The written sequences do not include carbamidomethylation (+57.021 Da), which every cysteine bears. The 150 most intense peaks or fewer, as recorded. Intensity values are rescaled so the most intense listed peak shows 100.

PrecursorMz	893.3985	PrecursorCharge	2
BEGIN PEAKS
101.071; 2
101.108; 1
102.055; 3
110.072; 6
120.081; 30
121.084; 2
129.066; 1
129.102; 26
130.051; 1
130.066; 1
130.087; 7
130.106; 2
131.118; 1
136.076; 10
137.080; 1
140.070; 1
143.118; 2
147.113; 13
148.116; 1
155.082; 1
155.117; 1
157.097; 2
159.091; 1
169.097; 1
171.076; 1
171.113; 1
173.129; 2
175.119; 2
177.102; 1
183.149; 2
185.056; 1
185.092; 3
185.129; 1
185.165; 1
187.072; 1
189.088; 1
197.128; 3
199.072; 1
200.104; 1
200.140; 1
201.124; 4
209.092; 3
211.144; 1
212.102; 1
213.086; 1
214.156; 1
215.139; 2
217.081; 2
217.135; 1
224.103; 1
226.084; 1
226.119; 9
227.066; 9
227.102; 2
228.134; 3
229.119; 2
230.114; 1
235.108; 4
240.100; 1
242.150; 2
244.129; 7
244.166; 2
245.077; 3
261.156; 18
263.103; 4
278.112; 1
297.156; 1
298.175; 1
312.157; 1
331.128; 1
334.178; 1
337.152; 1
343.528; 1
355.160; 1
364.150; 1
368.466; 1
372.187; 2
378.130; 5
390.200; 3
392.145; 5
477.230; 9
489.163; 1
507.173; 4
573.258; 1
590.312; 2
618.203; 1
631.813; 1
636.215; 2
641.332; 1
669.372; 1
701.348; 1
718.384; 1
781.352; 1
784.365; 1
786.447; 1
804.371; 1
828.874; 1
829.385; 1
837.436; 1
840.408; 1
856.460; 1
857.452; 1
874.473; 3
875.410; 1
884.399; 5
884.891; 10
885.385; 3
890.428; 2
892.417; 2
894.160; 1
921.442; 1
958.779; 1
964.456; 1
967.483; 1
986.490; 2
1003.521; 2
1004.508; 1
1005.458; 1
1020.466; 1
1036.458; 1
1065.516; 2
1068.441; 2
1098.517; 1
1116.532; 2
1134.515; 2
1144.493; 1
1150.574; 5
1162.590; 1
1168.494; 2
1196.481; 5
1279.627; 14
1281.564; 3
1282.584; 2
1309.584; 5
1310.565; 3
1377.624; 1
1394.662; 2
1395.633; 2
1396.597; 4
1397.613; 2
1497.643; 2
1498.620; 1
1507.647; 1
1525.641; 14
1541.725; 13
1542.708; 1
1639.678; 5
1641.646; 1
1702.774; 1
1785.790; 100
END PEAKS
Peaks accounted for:
- 1785.790: p
- 120.081: imm F
- 129.102: y1-H2O
- 261.156: y2
- 1525.641: b12
- 1279.627: y10
- 147.113: y1
- 1541.725: y12
- 884.891: p-NH3 2+
- 227.066: b2-H2O
- 477.230: y4
- 130.087: y1-NH3
- 244.129: y2-NH3
- 392.145: b3
- 884.399: p-H2O 2+
- 1150.574: y9
- 1309.584: b10
- 1196.481: b9
- 1639.678: b13
- 378.130: internal-DFD
- 263.103: internal-DF
- 201.124: internal-LS
- 1396.597: b11
- 235.108: internal-DF-CO
- 507.173: b4
- 245.077: b2
- 102.055: a1
- 874.473: y7
- 885.385: p-NH3 2+ isotope
- 390.200: y3
- 101.071: imm Q
- 242.150: internal-QL
- 636.215: b5
- 121.084: imm F isotope
- 590.312: y5
- 1394.662: y11
- 1497.643: a12
- 372.187: y3-H2O
- 1168.494: a9
- 986.490: y8-NH3
- 1003.521: y8
- 217.081: a2
- 173.129: internal-LS-CO
- 1068.441: b8
- 1377.624: y11-NH3
- 857.452: y7-NH3
- 631.813: y10-NH3 2+
- 701.348: y6-NH3
- 489.163: b4-H2O
- 130.051: b1
- 148.116: y1 isotope
- 101.108: imm K
- 1507.647: b12-H2O
- 828.874: y13 2+
- 718.384: y6
- 856.460: y7-H2O
- 364.150: a3
- 618.203: b5-H2O
- 214.156: internal-QL-CO
ID: [+42.0106]-SDFDEFERQLSENK
Posterior probability: 0.99
Modified residues: acetylation on the N-terminus
Molecular formula: C76H112N20O30
Calculated monoisotopic mass: 1784.7853 Da
Precursor error: -1.6 ppm
Explained intensity: 73%
Protein: Splicing factor U2AF subunit (u2af2b, A0A0R4IMP0)
Protein positions: 2-15
Species: Danio rerio
Neutral mass: 1784.782 Da

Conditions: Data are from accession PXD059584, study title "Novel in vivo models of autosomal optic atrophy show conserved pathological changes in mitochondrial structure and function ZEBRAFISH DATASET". In terms of species, the sample is from Danio rerio. Sample details: material: larval heads. The peptides result from digestion with trypsin. Analysis was carried out on Q Exactive. Note that fragments of known charge are reported as if singly charged.